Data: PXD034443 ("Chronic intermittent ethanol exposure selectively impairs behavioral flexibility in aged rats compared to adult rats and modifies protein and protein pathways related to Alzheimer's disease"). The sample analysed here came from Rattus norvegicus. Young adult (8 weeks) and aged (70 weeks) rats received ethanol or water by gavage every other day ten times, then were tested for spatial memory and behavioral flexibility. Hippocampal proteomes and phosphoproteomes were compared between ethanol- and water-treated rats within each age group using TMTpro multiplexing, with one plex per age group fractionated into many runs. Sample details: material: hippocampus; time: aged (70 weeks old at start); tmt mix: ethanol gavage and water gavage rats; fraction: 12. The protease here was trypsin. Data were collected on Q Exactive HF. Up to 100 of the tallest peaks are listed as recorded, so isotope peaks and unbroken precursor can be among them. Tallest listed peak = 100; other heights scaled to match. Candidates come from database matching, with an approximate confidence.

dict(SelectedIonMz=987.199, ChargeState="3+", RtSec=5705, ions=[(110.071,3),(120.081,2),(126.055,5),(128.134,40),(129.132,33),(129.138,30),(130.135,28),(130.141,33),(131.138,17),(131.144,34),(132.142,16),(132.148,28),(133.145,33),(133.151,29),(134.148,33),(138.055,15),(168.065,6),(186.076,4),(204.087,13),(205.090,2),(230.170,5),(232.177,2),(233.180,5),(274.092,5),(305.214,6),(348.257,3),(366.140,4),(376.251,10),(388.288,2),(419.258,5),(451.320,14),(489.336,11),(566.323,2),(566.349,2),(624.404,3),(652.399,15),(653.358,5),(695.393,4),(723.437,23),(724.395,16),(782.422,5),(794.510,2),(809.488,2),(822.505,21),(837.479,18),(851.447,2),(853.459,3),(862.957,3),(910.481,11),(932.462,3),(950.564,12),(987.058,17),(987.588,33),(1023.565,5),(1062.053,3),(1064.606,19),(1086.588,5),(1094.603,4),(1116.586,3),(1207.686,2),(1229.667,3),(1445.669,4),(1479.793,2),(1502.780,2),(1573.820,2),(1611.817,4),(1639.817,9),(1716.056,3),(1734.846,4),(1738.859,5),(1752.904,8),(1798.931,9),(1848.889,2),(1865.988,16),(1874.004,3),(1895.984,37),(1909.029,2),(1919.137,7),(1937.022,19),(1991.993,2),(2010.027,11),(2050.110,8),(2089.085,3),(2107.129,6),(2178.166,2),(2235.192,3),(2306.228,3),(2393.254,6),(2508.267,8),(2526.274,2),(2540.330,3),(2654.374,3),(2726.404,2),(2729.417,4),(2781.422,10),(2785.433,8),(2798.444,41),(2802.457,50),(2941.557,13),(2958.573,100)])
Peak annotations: no ion series assigned
Matches: none found
Measured neutral mass: 2958.575 Da